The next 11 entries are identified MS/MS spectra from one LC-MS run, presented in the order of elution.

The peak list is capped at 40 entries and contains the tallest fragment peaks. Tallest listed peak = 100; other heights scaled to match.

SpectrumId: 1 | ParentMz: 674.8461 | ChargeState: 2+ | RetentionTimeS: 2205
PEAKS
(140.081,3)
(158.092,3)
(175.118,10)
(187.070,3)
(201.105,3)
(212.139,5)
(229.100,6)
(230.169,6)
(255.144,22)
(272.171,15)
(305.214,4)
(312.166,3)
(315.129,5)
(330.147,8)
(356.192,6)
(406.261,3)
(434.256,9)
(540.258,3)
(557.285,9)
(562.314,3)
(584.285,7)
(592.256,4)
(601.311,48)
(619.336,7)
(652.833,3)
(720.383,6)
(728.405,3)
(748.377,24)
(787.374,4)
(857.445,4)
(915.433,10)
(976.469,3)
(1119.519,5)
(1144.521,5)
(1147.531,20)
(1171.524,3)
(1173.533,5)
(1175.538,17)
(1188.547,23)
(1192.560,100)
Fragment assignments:
y1: 175.118
y2: 272.171
y5: 601.311
y7: 787.374
y8: 915.433
b1: 434.256
b2: 562.314
b3: 619.336
b4: 748.377
b6: 976.469
y1-17: 158.092
y2-17: 255.144
y3-17: 356.192
y5-17: 584.285
a1: 406.261
a4: 720.383
int(GE): 187.070
int(PM-28): 201.105
int(PM): 229.100
int(QGE): 315.129
int(PMT): 330.147
tag ion: 305.214
Assignment: [+304.2071]-EQGEPMTPR
Probability correct: 99%
Modified residues: a TMTpro tag on the N-terminus | Chemical formula: C50[13C]7H94N14[15N]2O19S | Theoretical neutral mass: 1347.6777 Da | Mass error: -0.1 ppm | Precursor neutral mass: 1347.678 Da

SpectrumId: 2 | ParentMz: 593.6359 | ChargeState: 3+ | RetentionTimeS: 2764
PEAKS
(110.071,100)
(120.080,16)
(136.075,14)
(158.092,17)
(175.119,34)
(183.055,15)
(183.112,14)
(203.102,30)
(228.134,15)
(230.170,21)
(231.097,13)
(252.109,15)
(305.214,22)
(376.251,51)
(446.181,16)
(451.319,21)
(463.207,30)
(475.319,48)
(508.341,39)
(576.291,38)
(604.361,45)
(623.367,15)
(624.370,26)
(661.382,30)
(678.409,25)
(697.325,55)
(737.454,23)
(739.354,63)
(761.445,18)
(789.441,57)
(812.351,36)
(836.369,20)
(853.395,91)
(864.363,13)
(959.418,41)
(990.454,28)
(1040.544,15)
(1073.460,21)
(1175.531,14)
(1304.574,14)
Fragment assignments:
y1: 175.119
y4: 463.207
y5: 576.291
y6: 739.354
y7: 853.395
y8: 990.454
y10: 1175.531
y11: 1304.574
b1: 376.251
b2: 475.319
b3: 604.361
b4: 661.382
b5: 789.441
b7: 1040.544
y1-17: 158.092
y4-17: 446.181
y7-17: 836.369
a5: 761.445
int(HN): 252.109
immonium H: 110.071
immonium Y: 136.075
tag ion: 305.214
Assignment: [+304.2071]-AVEGQHNYLC[+57.0215]AGR
Probability correct: 99%
Modified residues: a TMTpro tag on the N-terminus and carbamidomethylation on C10 | Chemical formula: C69[13C]7H120N22[15N]2O23S | Theoretical neutral mass: 1777.8854 Da | Mass error: +0.2 ppm | Precursor neutral mass: 1777.886 Da

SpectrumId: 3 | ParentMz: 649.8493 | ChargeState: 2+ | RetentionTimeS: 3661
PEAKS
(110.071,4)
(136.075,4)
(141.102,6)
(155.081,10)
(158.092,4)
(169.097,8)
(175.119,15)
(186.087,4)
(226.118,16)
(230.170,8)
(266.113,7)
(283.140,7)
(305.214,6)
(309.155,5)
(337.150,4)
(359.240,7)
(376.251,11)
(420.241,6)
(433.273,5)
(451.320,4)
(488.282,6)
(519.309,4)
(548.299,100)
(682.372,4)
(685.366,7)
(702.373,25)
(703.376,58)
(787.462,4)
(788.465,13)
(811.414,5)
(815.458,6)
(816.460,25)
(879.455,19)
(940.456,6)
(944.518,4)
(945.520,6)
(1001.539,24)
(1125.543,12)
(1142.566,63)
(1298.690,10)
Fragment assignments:
y1: 175.119
y3: 359.240
y4: 488.282
y7: 879.455
b1: 420.241
b2: 519.309
b3: 682.372
b4: 811.414
b5: 940.456
y1-17: 158.092
precursor: 1298.690
immonium Y: 136.075
tag ion: 305.214
Assignment: [+304.2071]-DVYEEAIR
Probability correct: 90%
Modified residues: a TMTpro tag on the N-terminus | Chemical formula: C51[13C]7H92N12[15N]2O19 | Theoretical neutral mass: 1297.6839 Da | Mass error: +0.1 ppm | Protein's organism: Mus musculus | Precursor neutral mass: 1297.684 Da

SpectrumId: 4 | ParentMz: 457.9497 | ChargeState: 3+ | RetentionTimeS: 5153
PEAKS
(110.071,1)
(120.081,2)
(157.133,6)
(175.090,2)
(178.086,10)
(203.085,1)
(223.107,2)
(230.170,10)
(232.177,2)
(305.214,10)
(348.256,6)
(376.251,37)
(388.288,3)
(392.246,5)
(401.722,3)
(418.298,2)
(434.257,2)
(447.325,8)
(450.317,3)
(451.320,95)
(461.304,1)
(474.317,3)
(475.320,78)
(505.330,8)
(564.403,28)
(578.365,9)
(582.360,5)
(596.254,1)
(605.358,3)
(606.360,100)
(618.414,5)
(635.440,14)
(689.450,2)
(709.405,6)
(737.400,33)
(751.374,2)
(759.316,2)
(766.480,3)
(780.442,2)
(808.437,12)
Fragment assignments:
y1: 451.320
y2: 564.403
y3: 635.440
y4: 766.480
b1: 376.251
b2: 475.320
b3: 606.360
b4: 737.400
b5: 808.437
y3-17: 618.414
a1: 348.256
a2: 447.325
a3: 578.365
a4: 709.405
a5: 780.442
int(MA-28): 175.090
int(MA): 203.085
tag ion: 305.214
Assignment: [+304.2071]-AVMMAIK[+304.2071]
Probability correct: 99%
Modified residues: a TMTpro tag on the N-terminus and a TMTpro tag on K7 | Chemical formula: C49[13C]14H112N10[15N]4O14S2 | Theoretical neutral mass: 1370.8275 Da | Mass error: -0.2 ppm | Protein's organism: Mus musculus | Precursor neutral mass: 1370.827 Da

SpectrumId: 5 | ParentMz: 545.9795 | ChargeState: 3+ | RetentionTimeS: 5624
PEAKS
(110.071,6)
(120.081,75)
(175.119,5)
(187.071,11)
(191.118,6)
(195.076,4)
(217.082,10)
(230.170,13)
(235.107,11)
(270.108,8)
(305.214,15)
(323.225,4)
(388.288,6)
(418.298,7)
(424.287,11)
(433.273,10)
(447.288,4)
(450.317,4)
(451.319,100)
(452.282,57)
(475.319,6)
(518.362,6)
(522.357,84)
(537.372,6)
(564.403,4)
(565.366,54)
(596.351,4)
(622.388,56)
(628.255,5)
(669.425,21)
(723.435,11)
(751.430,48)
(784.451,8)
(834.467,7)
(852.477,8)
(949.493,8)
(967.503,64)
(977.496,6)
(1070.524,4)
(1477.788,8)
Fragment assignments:
y1: 451.319
y2: 522.357
y3: 669.425
y4: 784.451
b1: 452.282
b2: 565.366
b3: 622.388
b4: 751.430
b5: 852.477
b6: 967.503
b5-18: 834.467
b6-18: 949.493
a1: 424.287
a2: 537.372
a4: 723.435
int(GE): 187.071
int(TD): 217.082
immonium F: 120.081
tag ion: 305.214
Assignment: [+304.2071]-FLGETDFAK[+304.2071]
Probability correct: 99%
Modified residues: a TMTpro tag on the N-terminus and a TMTpro tag on K9 | Chemical formula: C64[13C]14H120N12[15N]4O21 | Theoretical neutral mass: 1634.9165 Da | Mass error: +0.1 ppm | Protein's organism: Mus musculus | Precursor neutral mass: 1634.917 Da

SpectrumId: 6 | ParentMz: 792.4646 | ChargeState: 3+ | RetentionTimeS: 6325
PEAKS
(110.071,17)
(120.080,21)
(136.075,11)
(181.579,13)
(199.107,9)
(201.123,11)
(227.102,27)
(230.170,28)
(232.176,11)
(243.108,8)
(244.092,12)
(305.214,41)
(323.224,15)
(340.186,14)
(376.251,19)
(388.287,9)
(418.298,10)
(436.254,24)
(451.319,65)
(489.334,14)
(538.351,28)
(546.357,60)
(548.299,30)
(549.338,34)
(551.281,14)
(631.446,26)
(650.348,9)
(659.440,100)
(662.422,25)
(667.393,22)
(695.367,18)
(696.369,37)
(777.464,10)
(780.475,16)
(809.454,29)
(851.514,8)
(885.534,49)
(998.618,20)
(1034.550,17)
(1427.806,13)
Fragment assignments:
y1: 451.319
y2: 538.351
y3: 667.393
y4: 780.475
y5: 851.514
b1: 376.251
b2: 489.334
b3: 546.357
b4: 659.440
b6: 885.534
b7: 998.618
a4: 631.446
int(PE-28): 199.107
int(PE): 227.102
int(NQ): 243.108
int(IPE): 340.186
tag ion: 305.214
Assignment: [+304.2071]-ALGIPELVNQGQALESK[+304.2071]
Probability correct: 99%
Modified residues: a TMTpro tag on the N-terminus and a TMTpro tag on K17 | Chemical formula: C93[13C]14H181N23[15N]4O32 | Theoretical neutral mass: 2374.3717 Da | Mass error: +0.1 ppm | Protein's organism: Mus musculus | Precursor neutral mass: 2374.372 Da

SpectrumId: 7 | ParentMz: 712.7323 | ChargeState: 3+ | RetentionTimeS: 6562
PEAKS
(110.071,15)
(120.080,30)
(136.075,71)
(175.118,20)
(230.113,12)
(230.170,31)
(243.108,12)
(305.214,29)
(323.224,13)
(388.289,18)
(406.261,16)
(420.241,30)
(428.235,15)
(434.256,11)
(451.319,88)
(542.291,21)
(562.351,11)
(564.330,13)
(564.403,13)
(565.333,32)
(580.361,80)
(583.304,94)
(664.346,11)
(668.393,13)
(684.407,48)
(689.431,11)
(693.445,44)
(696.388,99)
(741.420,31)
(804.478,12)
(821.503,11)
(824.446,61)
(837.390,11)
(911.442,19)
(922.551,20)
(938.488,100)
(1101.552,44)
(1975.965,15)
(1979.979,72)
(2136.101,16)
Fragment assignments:
y1: 451.319
y2: 580.361
y3: 693.445
y4: 821.503
y5: 922.551
b1: 420.241
b2: 583.304
b3: 696.388
b4: 824.446
b5: 938.488
b6: 1101.552
y2-18: 562.351
y4-17: 804.478
a3: 668.393
int(TQ): 230.113
int(QN): 243.108
immonium Y: 136.075
tag ion: 305.214
Assignment: [+304.2071]-DYIQNYLTQLEK[+304.2071]
Probability correct: 99%
Modified residues: a TMTpro tag on the N-terminus and a TMTpro tag on K12 | Chemical formula: C85[13C]14H156N18[15N]4O29 | Theoretical neutral mass: 2135.1760 Da | Mass error: -0.4 ppm | Protein's organism: Mus musculus | Precursor neutral mass: 2135.175 Da

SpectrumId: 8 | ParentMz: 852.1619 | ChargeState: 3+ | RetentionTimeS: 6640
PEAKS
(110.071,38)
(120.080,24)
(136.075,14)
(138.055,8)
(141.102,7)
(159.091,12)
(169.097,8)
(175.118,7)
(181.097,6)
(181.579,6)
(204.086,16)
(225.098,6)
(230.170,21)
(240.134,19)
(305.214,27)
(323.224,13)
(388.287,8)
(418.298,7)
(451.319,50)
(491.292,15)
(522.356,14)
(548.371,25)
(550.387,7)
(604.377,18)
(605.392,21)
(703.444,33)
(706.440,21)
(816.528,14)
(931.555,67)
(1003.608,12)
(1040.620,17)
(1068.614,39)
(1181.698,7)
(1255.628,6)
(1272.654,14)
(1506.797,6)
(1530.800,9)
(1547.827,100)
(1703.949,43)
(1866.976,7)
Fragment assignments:
y1: 451.319
y2: 548.371
y3: 605.392
y4: 706.440
y7: 1003.608
b1: 491.292
b2: 604.377
b3: 703.444
b4: 816.528
b5: 931.555
b6: 1068.614
b7: 1181.698
a6: 1040.620
int(PA-28): 141.102
int(PA): 169.097
int(PAA): 240.134
immonium H: 110.071
immonium W: 159.091
tag ion: 305.214
Assignment: [+304.2071]-WLVIDHIPAAMPTVTGPK[+304.2071]
Probability correct: 99%
Modified residues: a TMTpro tag on the N-terminus and a TMTpro tag on K18 | Chemical formula: C107[13C]14H194N24[15N]4O29S | Theoretical neutral mass: 2553.4638 Da | Mass error: +0.0 ppm | Protein's organism: Mus musculus | Precursor neutral mass: 2553.464 Da

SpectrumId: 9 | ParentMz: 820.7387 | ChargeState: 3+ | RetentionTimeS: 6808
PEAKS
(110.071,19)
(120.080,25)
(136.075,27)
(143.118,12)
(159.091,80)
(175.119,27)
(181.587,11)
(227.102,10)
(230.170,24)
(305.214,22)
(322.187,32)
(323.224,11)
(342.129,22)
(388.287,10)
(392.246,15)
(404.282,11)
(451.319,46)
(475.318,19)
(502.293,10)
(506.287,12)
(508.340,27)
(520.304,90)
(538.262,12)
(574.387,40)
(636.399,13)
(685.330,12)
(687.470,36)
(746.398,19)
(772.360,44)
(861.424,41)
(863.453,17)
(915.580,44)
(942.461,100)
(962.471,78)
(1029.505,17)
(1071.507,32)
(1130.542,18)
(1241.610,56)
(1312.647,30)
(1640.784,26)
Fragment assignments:
y1: 175.119
y2: 322.187
y4: 538.262
y5: 685.330
y6: 772.360
y8: 942.461
y9: 1071.507
y11: 1241.610
y12: 1312.647
b1: 392.246
b2: 520.304
b4: 746.398
b5: 861.424
b6: 962.471
b2-18: 502.293
b7-18: 1130.542
int(PE): 227.102
int(PED): 342.129
immonium F: 120.080
immonium W: 159.091
tag ion: 305.214
Assignment: [+304.2071]-SQPEDTWAGLEGISFSEFR
Probability correct: 99%
Modified residues: a TMTpro tag on the N-terminus | Chemical formula: C104[13C]7H163N25[15N]2O36 | Theoretical neutral mass: 2459.1930 Da | Mass error: +0.5 ppm | Protein's organism: Mus musculus | Precursor neutral mass: 2459.194 Da

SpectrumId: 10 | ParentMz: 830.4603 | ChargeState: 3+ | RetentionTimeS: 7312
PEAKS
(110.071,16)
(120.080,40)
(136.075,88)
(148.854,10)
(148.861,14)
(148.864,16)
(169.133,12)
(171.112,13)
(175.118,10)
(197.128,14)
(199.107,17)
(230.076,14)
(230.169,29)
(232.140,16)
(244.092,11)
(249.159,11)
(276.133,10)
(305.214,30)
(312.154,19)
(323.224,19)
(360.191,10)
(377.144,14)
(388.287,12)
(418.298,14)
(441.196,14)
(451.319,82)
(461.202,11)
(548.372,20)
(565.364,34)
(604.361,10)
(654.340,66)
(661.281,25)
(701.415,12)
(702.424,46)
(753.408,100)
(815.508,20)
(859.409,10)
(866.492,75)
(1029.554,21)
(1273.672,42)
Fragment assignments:
y1: 451.319
b1: 418.298
b2: 565.364
b3: 702.424
b4: 815.508
b8: 1273.672
int(DFGG): 377.144
immonium H: 110.071
immonium F: 120.080
immonium Y: 136.075
tag ion: 305.214
Assignment: [+304.2071]-IFHIVEDDLYIDFGGK[+304.2071]
Probability correct: 90%
Modified residues: a TMTpro tag on the N-terminus and a TMTpro tag on K16 | Chemical formula: C105[13C]14H179N21[15N]4O32 | Theoretical neutral mass: 2488.3499 Da | Mass error: +3.7 ppm | Protein's organism: Mus musculus | Precursor neutral mass: 2488.359 Da

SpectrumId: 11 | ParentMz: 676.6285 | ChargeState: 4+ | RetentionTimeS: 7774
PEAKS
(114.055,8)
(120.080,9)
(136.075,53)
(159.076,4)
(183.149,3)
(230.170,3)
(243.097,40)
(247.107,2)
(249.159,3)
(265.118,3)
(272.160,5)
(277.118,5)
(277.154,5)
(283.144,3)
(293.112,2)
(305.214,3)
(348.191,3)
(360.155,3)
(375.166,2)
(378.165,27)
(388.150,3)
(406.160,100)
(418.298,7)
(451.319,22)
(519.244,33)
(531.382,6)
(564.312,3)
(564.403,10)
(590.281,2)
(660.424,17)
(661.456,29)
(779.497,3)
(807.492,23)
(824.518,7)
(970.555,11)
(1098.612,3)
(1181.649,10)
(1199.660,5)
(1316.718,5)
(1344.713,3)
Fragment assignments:
y1: 451.319
y2: 564.403
y3: 661.456
y4: 824.518
b1: 418.298
b2: 531.382
b3: 660.424
b4: 807.492
b5: 970.555
b6: 1098.612
b7: 1199.660
b7-18: 1181.649
b8-18: 1344.713
a4: 779.497
int(TY-18): 247.107
int(TY): 265.118
int(EF): 277.118
immonium F: 120.080
immonium Y: 136.075
tag ion: 305.214
Assignment: [+304.2071]-LLEFYQTYFEIQYPLK[+304.2071]
Probability correct: 99%
Modified residues: a TMTpro tag on the N-terminus and a TMTpro tag on K16 | Chemical formula: C120[13C]14H197N21[15N]4O33 | Theoretical neutral mass: 2702.4857 Da | Mass error: -0.3 ppm | Protein's organism: Mus musculus | Precursor neutral mass: 2702.485 Da

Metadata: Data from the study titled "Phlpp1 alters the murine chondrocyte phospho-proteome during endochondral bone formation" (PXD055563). The sample was prepared from Mus musculus. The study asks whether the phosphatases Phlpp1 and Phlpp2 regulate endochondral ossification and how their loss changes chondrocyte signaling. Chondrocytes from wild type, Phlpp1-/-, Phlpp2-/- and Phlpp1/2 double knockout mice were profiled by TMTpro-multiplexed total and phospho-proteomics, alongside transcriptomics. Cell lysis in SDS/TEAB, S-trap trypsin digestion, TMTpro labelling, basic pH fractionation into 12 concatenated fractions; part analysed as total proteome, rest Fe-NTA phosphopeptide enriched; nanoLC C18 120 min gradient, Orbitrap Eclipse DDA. Recorded for this sample: material: chondrocytes; extract: total protein (unenriched); fraction: 10. Protein digestion was performed with trypsin.